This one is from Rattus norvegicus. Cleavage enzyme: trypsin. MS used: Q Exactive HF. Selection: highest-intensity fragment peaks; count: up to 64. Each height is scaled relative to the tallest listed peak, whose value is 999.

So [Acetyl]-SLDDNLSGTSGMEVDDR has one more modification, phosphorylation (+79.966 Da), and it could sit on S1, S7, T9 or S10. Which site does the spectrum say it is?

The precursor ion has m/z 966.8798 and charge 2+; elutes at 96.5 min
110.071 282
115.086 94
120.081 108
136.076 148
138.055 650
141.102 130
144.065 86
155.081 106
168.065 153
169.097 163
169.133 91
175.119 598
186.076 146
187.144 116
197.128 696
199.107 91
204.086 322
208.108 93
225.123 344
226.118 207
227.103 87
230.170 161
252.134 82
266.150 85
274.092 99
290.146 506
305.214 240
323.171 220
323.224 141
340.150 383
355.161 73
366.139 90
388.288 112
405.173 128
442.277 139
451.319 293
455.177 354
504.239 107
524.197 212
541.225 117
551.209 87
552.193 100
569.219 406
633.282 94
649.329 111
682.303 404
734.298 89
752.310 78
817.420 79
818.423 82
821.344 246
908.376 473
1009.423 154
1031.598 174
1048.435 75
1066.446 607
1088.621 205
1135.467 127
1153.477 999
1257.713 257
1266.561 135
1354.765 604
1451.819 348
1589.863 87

S1 accounts for y11 at 1153.477 and y12 at 1266.561, which S7 cannot do. The site that agrees with y9 at 1009.423, y10 at 1066.446 and y11 at 1153.477 is S1 and not T9. Ion evidence (y8 at 908.376, y10 at 1066.446 and y11 at 1153.477) fits S1, not S10. The modification resides on S1; written in full, [Acetyl]-S[Phospho]LDDNLSGTSGMEVDDR.

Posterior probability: 99%
Ion assignments: 175.12 is y1; 225.12 is b2-H3PO4; 290.15 is y2; 340.15 is b3-H3PO4; 405.17 is y3; 455.18 is b4-H3PO4; 504.24 is y4; 569.22 is b5-H3PO4; 633.28 is y5; 682.30 is b6-H3PO4; 821.34 is y7; 908.38 is y8; 1009.42 is y9; 1048.44 is y10-H2O; 1066.45 is y10; 1135.47 is y11-H2O; 1153.48 is y11; 1266.56 is y12